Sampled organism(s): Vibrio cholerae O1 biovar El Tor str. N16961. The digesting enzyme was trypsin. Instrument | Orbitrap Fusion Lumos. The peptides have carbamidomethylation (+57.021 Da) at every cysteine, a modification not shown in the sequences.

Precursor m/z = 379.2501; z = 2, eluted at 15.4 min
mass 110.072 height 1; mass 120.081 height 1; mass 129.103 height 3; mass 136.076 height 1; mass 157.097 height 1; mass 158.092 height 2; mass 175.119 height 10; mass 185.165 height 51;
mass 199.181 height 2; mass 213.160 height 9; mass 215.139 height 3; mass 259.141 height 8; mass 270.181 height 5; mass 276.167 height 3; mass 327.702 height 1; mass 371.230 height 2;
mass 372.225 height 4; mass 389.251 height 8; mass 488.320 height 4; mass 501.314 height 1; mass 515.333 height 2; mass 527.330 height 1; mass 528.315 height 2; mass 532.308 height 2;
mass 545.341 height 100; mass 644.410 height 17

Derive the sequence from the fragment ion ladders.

For the precursor at m/z 379.2501 in charge state 2+, the neutral mass is 756.486 Da.

Reading the y ions from the C-terminus, with water plus a proton (19.018) as the start:
y1 175.119: +156.101 = R
y2 276.167: +101.048 = T
y3 389.251: +113.084 = L/I
y4 488.320: +99.069 = V
y5 545.341: +57.021 = G
y6 644.410: +99.069 = V
Remaining mass between the last y ion and MH+: 113.08 = L/I

The b ions, taken from the N-terminus, build up from a proton (1.007):
b2 213.160: +212.153 = a gap that may be L/I + V (this step gives no order)
b3 270.181: +57.021 = G

Peptide matched to the spectrum: LVGVITR, computed mass 756.486 Da. Caveat: nothing in these steps tells L from I.

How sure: confident, 99%
Fragment assignments:
y5: 545.341
a2: 185.165
y6: 644.410
y1: 175.119
b2: 213.160
y3: 389.251
y2-NH3: 259.141
b3: 270.181
y3-NH3: 372.225
y4: 488.320
internal VG-CO: 129.103
y2: 276.167
internal IT: 215.139
y5-NH3: 528.315
y1-NH3: 158.092
internal GVIT: 371.230
y5-H2O: 527.330
internal VG: 157.097